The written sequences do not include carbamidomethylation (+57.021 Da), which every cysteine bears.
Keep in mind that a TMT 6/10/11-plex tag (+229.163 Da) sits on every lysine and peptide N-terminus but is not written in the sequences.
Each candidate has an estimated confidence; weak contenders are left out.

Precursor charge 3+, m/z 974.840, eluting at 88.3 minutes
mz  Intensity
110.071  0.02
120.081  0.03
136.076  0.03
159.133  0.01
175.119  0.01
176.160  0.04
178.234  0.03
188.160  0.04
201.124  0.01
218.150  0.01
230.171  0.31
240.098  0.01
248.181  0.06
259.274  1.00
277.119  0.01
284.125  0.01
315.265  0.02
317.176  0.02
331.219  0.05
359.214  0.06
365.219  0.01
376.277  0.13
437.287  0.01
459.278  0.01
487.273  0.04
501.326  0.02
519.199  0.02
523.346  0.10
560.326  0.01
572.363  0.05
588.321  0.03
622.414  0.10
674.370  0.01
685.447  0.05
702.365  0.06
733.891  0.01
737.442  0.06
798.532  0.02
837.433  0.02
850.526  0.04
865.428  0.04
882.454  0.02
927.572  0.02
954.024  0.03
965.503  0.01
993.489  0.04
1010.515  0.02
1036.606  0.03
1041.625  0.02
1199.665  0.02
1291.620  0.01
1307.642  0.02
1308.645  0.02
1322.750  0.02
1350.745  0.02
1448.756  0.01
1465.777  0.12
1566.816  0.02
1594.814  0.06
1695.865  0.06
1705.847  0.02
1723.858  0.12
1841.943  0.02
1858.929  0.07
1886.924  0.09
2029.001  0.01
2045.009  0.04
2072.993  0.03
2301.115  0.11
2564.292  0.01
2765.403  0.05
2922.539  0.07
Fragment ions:
376.277 y1 +K
523.346 y2 +F
622.414 y3 +V
737.442 y4 +D
850.526 y5 +L
1036.606 y6 +W
1199.665 y7 +Y
359.214 b1 +E
487.273 b2 +Q
588.321 b3 +T
702.365 b4 +N
865.428 b5 +Y
993.489 b6 +Q
1350.745 b7 +K
1465.777 b8 +D
1594.814 b9 +E
1723.858 b10 +E
1886.924 b11 +Y
2072.993 b12 +W
2301.115 b14 +LD
1448.756 b8-NH3
1705.847 b10-H2O
331.219 a1
459.278 a2
560.326 a3
674.370 a4
837.433 a5
1322.750 a7
1566.816 a9
1695.865 a10
1858.929 a11
2045.009 a12
2922.539 precursor
120.081 immonium F
136.076 immonium Y
230.171 whole tag
ID: EQTNYQKDEEYWLDVFK (0.99)
Matched intensity: 54%
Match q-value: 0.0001
From protein: Surfactin synthase subunit 2 (srfAB, Q04747)

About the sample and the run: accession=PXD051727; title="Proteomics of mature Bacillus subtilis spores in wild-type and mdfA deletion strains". Sample source (organism): Bacillus subtilis PY79. Experimental condition: strain: PY79; material: mature spores; extract: high pH reversed-phase peptide fraction; fraction: 4. Cleaved with trypsin. The mass spectrometer was Orbitrap Fusion.